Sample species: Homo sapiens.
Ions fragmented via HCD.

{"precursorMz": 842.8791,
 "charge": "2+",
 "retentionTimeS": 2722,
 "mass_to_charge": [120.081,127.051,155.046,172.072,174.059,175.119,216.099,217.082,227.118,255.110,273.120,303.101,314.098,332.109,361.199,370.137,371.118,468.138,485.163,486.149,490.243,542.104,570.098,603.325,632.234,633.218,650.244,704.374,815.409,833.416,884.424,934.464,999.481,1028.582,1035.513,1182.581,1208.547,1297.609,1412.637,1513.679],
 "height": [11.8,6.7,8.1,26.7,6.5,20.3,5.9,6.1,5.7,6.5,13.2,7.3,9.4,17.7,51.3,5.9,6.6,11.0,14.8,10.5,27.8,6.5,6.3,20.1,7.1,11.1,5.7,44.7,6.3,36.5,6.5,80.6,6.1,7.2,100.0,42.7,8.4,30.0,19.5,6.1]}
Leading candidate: GNTDDFTTETLEWR
Probability correct: 99%
Could also be: none in contention
Molecular formula: C72H105N19O28 | Calculated mass: 1683.7376 Da | Precursor error: +3.6 ppm | Share of listed intensity explained: 89% | Bonds covered: 12 of 13 | Protein match: Thioredoxin domain-containing protein 9 (TXNDC9, O14530) | Position in protein: 165-178 | Organism: Homo sapiens | Neutral mass: 1683.744 Da | Order not shown by the fragments: G1-N2
Assignments:
120.081	imm(F)
155.046	b(2)-NH3
172.072	b(2)
175.119	y(1)
216.099	int NT
217.082	int TD
255.110	b(3)-H2O
273.120	b(3)
314.098	int TDD-H2O
332.109	int TDD
361.199	y(2)
370.137	b(4)-H2O
371.118	b(4)-NH3
485.163	b(5)-H2O
486.149	b(5)-NH3
490.243	y(3)
603.325	y(4)
632.234	b(6)-H2O
633.218	b(6)-NH3
650.244	b(6)
704.374	y(5)
815.409	y(6)-H2O
833.416	y(6)
934.464	y(7)
1035.513	y(8)
1182.581	y(9)
1297.609	y(10)
1412.637	y(11)
1513.679	y(12)